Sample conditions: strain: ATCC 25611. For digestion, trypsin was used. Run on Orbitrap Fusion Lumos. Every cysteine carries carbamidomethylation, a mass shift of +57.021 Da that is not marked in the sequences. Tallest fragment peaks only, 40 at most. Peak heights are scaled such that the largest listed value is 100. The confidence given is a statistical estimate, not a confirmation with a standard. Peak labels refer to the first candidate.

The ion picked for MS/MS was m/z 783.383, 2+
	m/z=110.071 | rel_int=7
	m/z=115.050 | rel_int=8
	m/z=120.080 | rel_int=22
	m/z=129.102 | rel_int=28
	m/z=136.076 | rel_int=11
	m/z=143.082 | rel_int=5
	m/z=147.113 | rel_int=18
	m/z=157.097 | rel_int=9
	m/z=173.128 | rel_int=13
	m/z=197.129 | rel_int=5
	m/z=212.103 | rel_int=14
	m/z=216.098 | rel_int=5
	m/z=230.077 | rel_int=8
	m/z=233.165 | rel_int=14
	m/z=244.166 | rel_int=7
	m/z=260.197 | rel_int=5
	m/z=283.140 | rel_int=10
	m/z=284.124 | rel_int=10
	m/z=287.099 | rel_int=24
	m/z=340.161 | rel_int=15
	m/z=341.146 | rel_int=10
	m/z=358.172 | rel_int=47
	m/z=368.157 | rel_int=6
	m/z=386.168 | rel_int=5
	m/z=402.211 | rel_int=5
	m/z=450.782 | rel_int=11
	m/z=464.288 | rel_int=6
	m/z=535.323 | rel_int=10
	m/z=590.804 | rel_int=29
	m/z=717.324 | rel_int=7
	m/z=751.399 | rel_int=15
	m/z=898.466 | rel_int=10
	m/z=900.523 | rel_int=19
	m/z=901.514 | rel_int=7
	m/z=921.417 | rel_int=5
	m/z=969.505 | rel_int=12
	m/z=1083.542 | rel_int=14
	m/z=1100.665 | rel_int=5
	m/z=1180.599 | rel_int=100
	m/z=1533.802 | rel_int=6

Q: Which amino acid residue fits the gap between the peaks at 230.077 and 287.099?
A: Observed 57.022, residue mass 57.021, matched to glycine (G).

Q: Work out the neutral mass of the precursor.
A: Computed: 1564.751 Da. Method: (m/z − 1.00728) × 2.

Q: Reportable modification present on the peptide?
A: No, there is none to report.

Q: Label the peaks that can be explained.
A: b2 115.050, imm F 120.080, y1-H2O 129.102, y1 147.113, internal GV 157.097, internal VP 197.129, internal PN 212.103, b3 230.077, y2 260.197, internal PNA 283.140, b4 287.099, a5 358.172, b5-H2O 368.157, b5 386.168, y4 464.288, y5 535.323, y11(2+) 590.804, y7 751.399, y8 898.466, y9 969.505, y10 1083.542, y11 1180.599

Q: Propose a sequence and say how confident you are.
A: GGDGVPNAFSEAFGIK
Probability correct: 99%

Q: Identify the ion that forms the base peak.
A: The m/z 1180.599 peak is y11, meaning the last 11 residues (PNAFSEAFGIK), charge 1+.